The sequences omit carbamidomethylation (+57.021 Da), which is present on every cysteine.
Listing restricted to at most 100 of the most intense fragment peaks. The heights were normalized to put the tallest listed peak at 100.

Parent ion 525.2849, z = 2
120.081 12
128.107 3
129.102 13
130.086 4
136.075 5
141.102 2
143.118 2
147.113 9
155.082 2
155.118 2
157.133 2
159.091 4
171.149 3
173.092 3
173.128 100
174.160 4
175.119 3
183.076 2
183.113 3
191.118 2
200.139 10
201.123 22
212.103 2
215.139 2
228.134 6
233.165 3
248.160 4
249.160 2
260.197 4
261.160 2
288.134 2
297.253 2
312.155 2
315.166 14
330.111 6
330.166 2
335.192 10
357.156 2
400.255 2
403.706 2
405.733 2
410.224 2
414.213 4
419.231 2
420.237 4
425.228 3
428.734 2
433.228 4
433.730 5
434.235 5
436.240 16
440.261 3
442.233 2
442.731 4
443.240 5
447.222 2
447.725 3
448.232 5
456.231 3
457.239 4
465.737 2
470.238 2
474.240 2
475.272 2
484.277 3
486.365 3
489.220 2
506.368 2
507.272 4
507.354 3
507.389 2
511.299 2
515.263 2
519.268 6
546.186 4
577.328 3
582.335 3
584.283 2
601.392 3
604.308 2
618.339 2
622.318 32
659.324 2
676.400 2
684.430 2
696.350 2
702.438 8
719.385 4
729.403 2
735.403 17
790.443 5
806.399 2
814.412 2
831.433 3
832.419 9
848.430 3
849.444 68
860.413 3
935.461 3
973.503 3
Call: SINLWTSTK (very strong)
Molecular formula: C47H76N12O15 | Theoretical neutral mass: 1048.5553 Da | Precursor error: -0.1 ppm | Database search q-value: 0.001 | Order not fixed by the main ion series: S1-I2
Peaks accounted for: y1 at 147.113 | y2 at 248.160 | y3 at 335.192 | y4 at 436.240 | y5 at 622.318 | y6 at 735.403 | y7 at 849.444 | y7^2 at 425.228 | b2 at 201.123 | b3 at 315.166 | y1-H2O at 129.102 | y1-NH3 at 130.086 | y5-H2O at 604.308 | y7-H2O at 831.433 | y7-NH3 at 832.419 | b2-H2O at 183.113 | a2 at 173.128 | internal IN-CO at 200.139 | internal IN at 228.134 | internal WT at 288.134 | internal NLW at 414.213 | internal NLWT at 515.263 | imm W at 159.091

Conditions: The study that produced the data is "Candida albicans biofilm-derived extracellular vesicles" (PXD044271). Sampled organism(s): Candida albicans. The sample: strain: SC5314; material: biofilm-derived extracellular vesicles; medium: RPMI 1640 with HEPES; time: 48 h biofilm growth. The digestion used trypsin. Tandem mass spectra were obtained on Q Exactive HF.